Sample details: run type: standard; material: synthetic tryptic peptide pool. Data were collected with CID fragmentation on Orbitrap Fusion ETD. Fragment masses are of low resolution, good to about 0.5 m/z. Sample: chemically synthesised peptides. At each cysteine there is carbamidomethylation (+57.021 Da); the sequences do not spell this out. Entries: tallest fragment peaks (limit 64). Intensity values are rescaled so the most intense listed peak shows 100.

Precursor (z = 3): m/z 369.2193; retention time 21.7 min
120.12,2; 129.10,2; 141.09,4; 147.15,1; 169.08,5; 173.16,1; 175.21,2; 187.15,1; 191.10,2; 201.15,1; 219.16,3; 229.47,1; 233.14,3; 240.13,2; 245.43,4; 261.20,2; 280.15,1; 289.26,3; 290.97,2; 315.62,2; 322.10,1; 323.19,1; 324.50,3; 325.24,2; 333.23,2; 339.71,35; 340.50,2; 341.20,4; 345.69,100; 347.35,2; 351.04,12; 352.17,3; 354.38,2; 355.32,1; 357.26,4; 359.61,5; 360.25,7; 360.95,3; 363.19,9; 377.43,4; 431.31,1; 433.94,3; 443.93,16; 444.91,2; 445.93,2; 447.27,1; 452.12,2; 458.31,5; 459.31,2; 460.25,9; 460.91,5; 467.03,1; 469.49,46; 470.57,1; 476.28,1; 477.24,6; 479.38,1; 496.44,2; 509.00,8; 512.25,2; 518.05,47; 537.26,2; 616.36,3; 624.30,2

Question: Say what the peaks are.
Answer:
141.09,a(2)
169.08,b(2)
289.26,b(6)^2
345.69,y(10)^3
363.19,precursor-H2O^3
377.43,y(7)^2
433.94,y(8)^2
458.31,y(4)
459.31,y(4) iso1
460.25,y(9)-H2O^2
469.49,y(9)^2
518.05,y(10)^2
616.36,y(6)

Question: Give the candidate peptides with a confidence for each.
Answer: APAIHSAPTIK (99%)

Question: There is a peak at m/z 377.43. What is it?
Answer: The peak at m/z 377.43 is y(7)^2: the last 7 residues (HSAPTIK), charge 2+.

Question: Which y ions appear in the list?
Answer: y4, y6, y7, y8, y9 and y10.

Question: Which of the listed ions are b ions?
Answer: b2 and b6.

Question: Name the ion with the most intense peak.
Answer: The peak at m/z 345.69 is assigned to y(10)^3, which represents the last 10 residues (PAIHSAPTIK), charge 3+.